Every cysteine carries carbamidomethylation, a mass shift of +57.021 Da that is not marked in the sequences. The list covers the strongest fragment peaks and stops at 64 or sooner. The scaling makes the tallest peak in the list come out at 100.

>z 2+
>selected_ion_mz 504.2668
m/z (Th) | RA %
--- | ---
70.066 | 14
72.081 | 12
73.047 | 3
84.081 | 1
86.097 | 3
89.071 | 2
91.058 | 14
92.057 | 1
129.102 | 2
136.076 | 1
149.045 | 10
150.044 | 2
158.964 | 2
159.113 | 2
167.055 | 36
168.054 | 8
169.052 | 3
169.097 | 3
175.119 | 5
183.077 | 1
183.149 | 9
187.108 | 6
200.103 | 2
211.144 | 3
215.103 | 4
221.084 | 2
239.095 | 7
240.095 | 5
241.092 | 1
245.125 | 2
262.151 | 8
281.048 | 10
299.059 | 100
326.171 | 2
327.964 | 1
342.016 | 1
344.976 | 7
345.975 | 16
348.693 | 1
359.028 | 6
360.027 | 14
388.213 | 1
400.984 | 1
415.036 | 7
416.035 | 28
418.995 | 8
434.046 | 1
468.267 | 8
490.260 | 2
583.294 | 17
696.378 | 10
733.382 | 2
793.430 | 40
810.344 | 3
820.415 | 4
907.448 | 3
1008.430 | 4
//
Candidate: VDPLDGHVR - very strong
Modified residues: none; Mass error: -0.5 ppm; Explained intensity: 26%; Cleavages seen: 5 of 8; Observed mass: 1006.519 Da
Assignments:
| m/z | ion |
|---|---|
| 175.119 | y1 |
| 468.267 | y4 |
| 583.294 | y5 |
| 696.378 | y6 |
| 348.693 | y6++ |
| 793.430 | y7 |
| 215.103 | b2 |
| 388.213 | y7-H2O++ |
| 187.108 | a2 |
| 326.171 | int DPL |
| 70.066 | immonium P |
| 72.081 | immonium V |
| 86.097 | immonium L/I |

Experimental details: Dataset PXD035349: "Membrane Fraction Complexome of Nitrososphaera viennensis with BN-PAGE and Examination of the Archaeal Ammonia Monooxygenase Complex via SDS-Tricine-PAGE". Organism: Nitrososphaera viennensis EN76. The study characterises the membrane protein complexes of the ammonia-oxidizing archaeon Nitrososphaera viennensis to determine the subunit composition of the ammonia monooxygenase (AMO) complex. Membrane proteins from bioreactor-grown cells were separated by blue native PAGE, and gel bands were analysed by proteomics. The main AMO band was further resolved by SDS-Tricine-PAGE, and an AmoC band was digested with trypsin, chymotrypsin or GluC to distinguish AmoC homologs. Protease for the digest: trypsin. The mass spectrometer was Q Exactive HF. Where isotope peaks gave a fragment's charge, it was converted to its singly charged m/z.